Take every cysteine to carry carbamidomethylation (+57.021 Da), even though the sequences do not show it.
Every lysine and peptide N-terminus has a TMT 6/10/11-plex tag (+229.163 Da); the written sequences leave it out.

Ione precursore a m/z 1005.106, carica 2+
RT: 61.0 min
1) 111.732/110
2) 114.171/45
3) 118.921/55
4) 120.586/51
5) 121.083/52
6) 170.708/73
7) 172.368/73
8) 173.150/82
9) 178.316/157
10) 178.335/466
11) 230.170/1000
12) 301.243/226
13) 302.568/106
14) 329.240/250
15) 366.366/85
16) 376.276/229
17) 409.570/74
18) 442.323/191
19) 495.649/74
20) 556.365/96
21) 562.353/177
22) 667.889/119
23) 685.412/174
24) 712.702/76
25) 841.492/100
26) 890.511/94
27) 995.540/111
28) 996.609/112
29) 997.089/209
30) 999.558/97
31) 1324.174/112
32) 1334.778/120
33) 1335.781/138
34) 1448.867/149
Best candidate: VINEEYKIWK
Probability correct: 99%
Mods: only the fixed ones
Chemical formula: C87[13C]12H156N17[15N]3O23
Monoisotopic mass: 2008.1966 Da
Observed mass: 2008.197 Da
Peak annotations:
376.276 y1 +K
562.353 y2 +W
329.240 b1 +V
442.323 b2 +I
556.365 b3 +N
685.412 b4 +E
1334.778 b7 +EYK
667.889 b7^2
301.243 a1
996.609 parent-NH3^2
230.170 tag ion
1335.781 b7 13C

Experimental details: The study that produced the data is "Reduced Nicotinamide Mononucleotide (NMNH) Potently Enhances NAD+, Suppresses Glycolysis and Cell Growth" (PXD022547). This one is from Homo sapiens. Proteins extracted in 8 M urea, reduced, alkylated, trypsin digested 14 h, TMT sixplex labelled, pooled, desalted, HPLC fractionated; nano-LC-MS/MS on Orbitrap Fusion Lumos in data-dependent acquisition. Conditions of this sample: material: cultured cells. Proteins were subjected to digestion with trypsin. Instrument: Orbitrap Fusion Lumos; fragmentation: HCD.